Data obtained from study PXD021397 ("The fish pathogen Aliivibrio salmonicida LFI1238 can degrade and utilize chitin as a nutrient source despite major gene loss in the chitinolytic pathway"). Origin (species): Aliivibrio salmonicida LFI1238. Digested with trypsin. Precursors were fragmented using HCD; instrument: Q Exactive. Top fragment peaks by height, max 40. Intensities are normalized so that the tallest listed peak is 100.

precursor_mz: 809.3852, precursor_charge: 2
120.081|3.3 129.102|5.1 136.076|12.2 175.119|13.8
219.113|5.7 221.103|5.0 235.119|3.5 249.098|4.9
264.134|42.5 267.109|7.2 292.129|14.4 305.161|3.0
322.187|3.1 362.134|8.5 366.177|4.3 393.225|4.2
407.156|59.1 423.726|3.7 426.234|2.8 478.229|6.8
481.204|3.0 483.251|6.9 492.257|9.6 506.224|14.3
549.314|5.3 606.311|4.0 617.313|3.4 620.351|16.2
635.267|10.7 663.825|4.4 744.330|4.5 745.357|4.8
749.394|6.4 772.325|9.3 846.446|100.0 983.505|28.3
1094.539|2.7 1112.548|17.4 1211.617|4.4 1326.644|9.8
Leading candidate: [+57.0215]-AYDVEHPEAGVAFR, 90%
Molecular formula: C72H104N20O23 | Precursor error: -1.5 ppm | Matched intensity: 95% | Backbone bonds with an ion: 12 of 13 | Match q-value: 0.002 | Protein: Thioredoxin peroxidase (VSAL_I2441, B6EK71) | Residues the ladder does not order: G10-V11
Ion assignments: imm. F = 120.08, imm. Y = 136.08, y(1) = 175.12, internal AF = 219.11, internal HP = 235.12, internal EH-H2O = 249.10, a(2) = 264.13, internal EH = 267.11, b(2) = 292.13, y(2)-NH3 = 305.16, y(2) = 322.19, internal VEH = 366.18, y(3) = 393.23, b(3) = 407.16, y(8)²⁺ = 423.73, a(4) = 478.23, internal DVEH = 481.20, y(9)-H2O²⁺ = 483.25, y(9)²⁺ = 492.26, b(4) = 506.22, y(5) = 549.31, y(11)²⁺ = 606.31, y(6) = 620.35, b(5) = 635.27, y(12)²⁺ = 663.83, a(6) = 744.33, y(13)²⁺ = 745.36, y(7) = 749.39, b(6) = 772.33, y(8) = 846.45, y(9) = 983.51, y(10)-H2O = 1094.54, y(10) = 1112.55, y(11) = 1211.62, y(12) = 1326.64